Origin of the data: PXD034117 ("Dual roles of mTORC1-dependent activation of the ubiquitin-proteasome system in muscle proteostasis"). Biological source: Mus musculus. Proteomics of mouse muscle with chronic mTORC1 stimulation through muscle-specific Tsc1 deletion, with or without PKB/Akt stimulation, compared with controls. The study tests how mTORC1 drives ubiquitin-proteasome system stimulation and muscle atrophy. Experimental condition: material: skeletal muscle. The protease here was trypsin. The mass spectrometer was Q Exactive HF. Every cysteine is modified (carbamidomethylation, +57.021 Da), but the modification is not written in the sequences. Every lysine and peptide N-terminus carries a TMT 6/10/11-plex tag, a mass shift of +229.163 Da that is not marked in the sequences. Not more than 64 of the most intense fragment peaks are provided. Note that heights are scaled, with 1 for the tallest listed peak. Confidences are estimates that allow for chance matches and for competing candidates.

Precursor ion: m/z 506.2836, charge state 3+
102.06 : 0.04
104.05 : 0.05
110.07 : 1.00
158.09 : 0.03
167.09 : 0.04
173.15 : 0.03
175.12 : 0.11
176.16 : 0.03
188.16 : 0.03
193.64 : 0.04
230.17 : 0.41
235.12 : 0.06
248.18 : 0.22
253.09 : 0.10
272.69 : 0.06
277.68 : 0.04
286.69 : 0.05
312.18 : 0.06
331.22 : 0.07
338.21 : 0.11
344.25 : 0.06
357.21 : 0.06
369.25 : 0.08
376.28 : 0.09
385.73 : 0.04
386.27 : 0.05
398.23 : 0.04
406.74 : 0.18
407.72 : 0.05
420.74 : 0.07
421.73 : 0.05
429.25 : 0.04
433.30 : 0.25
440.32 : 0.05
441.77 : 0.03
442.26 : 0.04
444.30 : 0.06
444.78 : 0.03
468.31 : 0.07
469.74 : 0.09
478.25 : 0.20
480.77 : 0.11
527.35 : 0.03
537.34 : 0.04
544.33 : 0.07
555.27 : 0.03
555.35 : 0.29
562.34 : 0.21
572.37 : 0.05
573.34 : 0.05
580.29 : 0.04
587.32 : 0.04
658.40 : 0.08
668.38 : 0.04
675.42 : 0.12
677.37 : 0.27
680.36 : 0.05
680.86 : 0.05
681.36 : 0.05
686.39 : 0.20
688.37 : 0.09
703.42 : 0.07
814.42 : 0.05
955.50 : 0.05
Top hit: RVSMHDEGK
Confidence: firm, 99%
Other possibilities: -
Modifications: only the fixed ones | Formula: C58[13C]8H111N17[15N]2O19S | Precursor mass error: +3.7 ppm | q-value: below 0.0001 | Protein match: Titin (Ttn, A2ASS6) | Observed mass: 1515.829 Da
Assigned peaks: 102.06 = imm(E), 104.05 = imm(M), 110.07 = imm(H), 193.64 = b1^2+, 230.17 = tag ion, 253.09 = internal-HD, 277.68 = b3-H2O^2+, 286.69 = b3^2+, 376.28 = y1, 386.27 = b1, 407.72 = y5^2+, 420.74 = b5^2+, 433.30 = y2, 468.31 = b2-NH3, 469.74 = b6-NH3^2+, 478.25 = b6^2+, 544.33 = y3-H2O, 555.35 = b3-NH3, 562.34 = y3, 572.37 = b3, 675.42 = a4, 677.37 = y4, 686.39 = b4-NH3, 703.42 = b4, 814.42 = y5, 955.50 = b6